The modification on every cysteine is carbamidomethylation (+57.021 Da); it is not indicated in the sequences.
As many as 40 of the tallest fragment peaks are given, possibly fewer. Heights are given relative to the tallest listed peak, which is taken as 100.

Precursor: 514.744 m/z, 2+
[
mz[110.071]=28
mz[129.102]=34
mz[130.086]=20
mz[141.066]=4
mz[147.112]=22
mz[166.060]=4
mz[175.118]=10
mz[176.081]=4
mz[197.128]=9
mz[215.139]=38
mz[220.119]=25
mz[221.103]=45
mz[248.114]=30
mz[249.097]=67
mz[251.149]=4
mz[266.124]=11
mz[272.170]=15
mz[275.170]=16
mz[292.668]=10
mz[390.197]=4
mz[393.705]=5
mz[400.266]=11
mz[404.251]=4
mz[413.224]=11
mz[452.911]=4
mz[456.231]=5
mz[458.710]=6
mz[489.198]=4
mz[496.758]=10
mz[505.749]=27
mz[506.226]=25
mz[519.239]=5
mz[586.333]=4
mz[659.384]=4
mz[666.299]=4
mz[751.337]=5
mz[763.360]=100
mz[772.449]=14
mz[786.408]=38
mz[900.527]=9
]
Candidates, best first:
1. QHPFEDGAK, probability 99%
Modified residues: none; Calculated mass: 1027.4723 Da; Explained intensity: 53%; Measured neutral mass: 1027.473 Da
Assignments:
  110.071 H immonium
  129.102 y1-H2O
  130.086 y1-NH3
  147.112 y1
  248.114 b2-H2O
  249.097 b2-NH3
  266.124 b2
  275.170 y3
  390.197 y4
  489.198 PFED internal
  506.226 precursor-NH3++
  519.239 y5
  763.360 y7

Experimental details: Origin (species): Homo sapiens. Recorded for this sample: fraction: 05. The proteins underwent trypsin digestion. The peptide ions were fragmented by HCD.